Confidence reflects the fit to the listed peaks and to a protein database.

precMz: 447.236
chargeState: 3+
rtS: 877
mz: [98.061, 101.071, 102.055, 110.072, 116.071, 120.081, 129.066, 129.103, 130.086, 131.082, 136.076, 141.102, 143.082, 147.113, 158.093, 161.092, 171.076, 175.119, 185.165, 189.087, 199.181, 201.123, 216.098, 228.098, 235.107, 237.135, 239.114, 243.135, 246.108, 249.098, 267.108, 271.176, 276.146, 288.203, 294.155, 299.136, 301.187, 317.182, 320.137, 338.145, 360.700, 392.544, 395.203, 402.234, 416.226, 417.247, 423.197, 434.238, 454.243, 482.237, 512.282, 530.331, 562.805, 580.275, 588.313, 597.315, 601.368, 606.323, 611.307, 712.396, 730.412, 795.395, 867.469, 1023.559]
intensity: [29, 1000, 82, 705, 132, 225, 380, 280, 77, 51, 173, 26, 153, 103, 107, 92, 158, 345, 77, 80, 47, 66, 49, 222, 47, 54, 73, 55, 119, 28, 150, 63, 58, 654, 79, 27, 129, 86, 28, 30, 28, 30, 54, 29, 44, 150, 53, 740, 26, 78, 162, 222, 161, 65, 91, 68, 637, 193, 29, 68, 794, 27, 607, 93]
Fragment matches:
101.071: a2
102.055: Imm-E
110.072: Imm-H
129.066: b2
158.093: y1-NH3
161.092: ST-CO internal
171.076: ST-H2O internal
175.119: y1
189.087: ST internal
216.098: b3
228.098: STG-H2O internal
237.135: VH internal
239.114: HE-CO internal
243.135: LE internal
246.108: STG internal
249.098: HE-H2O internal
267.108: HE internal
271.176: y2-NH3
288.203: y2
294.155: GVH internal
299.136: b4-H2O
301.187: y5 2+
320.137: HEA-H2O internal
338.145: HEA internal
395.203: TGVH internal
417.247: y3
423.197: GVHE internal
434.238: y7 2+
512.282: y9 2+
530.331: y4
562.805: y10 2+
597.315: y11-H2O 2+
601.368: y5
606.323: y11 2+
712.396: y6-H2O
730.412: y6
867.469: y7
1023.559: y9
Possible peptides: {"GASTGVHEALELR": "99%"}
Modifications: none
Formula: C56H94N18O20
Calculated monoisotopic mass: 1338.6892 Da
Intensity explained: 81%
Cleavages seen: 10 of 12
Specificity: one end was not made by the enzyme
Order not shown by the fragments: G1-A2, G5-V6

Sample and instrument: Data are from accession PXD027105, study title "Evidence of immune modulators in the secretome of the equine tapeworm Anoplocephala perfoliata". The sample: organism: Anoplocephala perfoliata; material: excretory-secretory products (culture supernatant of adult worms); medium: supplemented DMEM; time: 5 h in vitro maintenance. Digestion protease: trypsin. Acquisition was done on Q Exactive HF.